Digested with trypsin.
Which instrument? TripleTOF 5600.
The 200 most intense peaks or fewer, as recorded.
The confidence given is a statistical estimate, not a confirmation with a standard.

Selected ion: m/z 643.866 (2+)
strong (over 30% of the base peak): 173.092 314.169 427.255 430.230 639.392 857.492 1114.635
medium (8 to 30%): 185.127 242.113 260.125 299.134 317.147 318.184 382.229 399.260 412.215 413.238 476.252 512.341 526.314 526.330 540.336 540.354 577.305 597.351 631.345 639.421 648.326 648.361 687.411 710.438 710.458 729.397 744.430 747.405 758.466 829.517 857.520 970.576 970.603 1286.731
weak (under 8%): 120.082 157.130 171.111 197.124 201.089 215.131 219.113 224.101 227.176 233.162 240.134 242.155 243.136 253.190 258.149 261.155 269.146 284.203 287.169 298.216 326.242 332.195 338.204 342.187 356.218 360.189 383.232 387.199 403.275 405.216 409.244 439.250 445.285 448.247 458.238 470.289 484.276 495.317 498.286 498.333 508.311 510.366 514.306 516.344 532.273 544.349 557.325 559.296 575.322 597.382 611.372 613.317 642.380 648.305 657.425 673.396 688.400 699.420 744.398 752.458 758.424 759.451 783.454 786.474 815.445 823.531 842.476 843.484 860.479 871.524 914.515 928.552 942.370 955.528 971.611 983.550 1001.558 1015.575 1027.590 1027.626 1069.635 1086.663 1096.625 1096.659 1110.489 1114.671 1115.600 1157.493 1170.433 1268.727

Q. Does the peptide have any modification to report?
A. No, none to report.

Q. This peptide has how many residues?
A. It has 13 residues.

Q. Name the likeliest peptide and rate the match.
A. IAELIVAFIGSPG (prob. 0.90)

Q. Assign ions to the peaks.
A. 120.082 [imm F]; 157.130 [a2]; 171.111 [int(VA)]; 173.092 [y2]; 185.127 [b2]; 201.089 [int(AE)]; 219.113 [int(AF)]; 227.176 [int(LI)]; 233.162 [int(FI-CO)]; 240.134 [int(IGS-H2O)]; 242.113 [y3-H2O]; 243.136 [int(EL)]; 258.149 [int(IGS)]; 260.125 [y3]; 261.155 [int(FI)]; 299.134 [y4-H2O]; 314.169 [b3]; 317.147 [y4]; 318.184 [int(VAF)]; 326.242 [int(LIV)]; 332.195 [int(AFI)]; 338.204 [int(ELI-H2O)]; 356.218 [int(ELI)]; 399.260 [a4]; 405.216 [int(FIGS)]; 409.244 [b4-H2O]; 412.215 [y5-H2O]; 427.255 [b4]; 430.230 [y5]; 512.341 [a5]; 540.336 [b5]; 559.296 [y6-H2O]; 577.305 [y6]; 639.421 [b6]; 648.326 [y7]; 710.438 [b7]; 729.397 [y8-H2O]; 747.405 [y8]; 829.517 [a8]; 842.476 [y9-H2O]; 843.484 [y9-H2O isotope]; 857.520 [b8]; 860.479 [y9]; 955.528 [y10-H2O]; 970.603 [b9]; 971.611 [b9 isotope]; 1027.626 [b10]; 1086.663 [a11]; 1096.625 [b11-H2O]; 1114.635 [b11]; 1286.731 [precursor]

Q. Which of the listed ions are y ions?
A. y2, y3, y4, y5, y6, y7, y8 and y9.

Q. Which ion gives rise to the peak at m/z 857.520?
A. m/z: 857.520 | Ion: b8 | Description: the first 8 residues (IAELIVAF), charge 1+

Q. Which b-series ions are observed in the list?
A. b2, b3, b4, b5, b6, b7, b8, b9, b10 and b11.